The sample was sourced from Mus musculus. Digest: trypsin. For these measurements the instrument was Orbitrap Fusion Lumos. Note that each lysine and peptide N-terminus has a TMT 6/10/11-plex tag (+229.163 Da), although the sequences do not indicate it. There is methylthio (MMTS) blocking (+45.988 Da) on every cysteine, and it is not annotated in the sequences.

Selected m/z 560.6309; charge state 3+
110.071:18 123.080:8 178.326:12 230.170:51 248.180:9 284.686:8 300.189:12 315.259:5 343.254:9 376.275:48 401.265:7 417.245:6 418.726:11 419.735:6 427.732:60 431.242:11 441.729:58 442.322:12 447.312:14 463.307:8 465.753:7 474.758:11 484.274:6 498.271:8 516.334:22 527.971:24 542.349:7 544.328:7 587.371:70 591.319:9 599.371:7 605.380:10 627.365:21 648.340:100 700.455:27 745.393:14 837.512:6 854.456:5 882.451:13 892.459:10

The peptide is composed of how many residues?
Its length is 11 residues.

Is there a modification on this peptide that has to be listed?
Yes. Modification list: phosphorylation on S9.

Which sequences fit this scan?
LVCGPHIAS(+79.97)AK
Confidence in the match: confident, 99%

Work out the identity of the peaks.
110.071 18 imm. H
123.080 8 ?
178.326 12 ?
230.170 51 cleaved tag
248.180 9 ?
284.686 8 ?
300.189 12 ?
315.259 5 a1
343.254 9 b1
376.275 48 y1
401.265 7 ?
417.245 6 ?
418.726 11 ?
419.735 6 ?
427.732 60 ?
431.242 11 ?
441.729 58 b6^2+
442.322 12 b2
447.312 14 y2
463.307 8 ?
465.753 7 ?
474.758 11 ?
484.274 6 ?
498.271 8 b7^2+
516.334 22 y3-H3PO4
527.971 24 precursor-H3PO4^3+
542.349 7 ?
544.328 7 ?
587.371 70 y4-H3PO4
591.319 9 b3
599.371 7 ?
605.380 10 ?
627.365 21 ?
648.340 100 b4
700.455 27 y5-H3PO4
745.393 14 b5
837.512 6 y6-H3PO4
854.456 5 a6
882.451 13 b6
892.459 10 ?

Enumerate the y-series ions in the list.
y1 and y2.

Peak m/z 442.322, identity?
m/z 442.322 is due to b2, that is, the first 2 residues (LV), charge 1+.